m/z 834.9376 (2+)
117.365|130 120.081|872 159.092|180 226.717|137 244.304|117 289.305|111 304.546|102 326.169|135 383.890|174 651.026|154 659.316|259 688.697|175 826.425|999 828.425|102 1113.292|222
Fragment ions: 826.425 y7 | 120.081 immonium F | 659.316 b5 | 159.092 immonium W | 326.169 b3
Possible identities: {"(pyro)-QLTFWALPPDEQIK": 0.60}
Measured neutral mass: 1667.861 Da

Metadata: Sample details: organism: Treponema pedis; material: cell pellet. The enzyme used for digestion was trypsin. The instrument used was Q Exactive.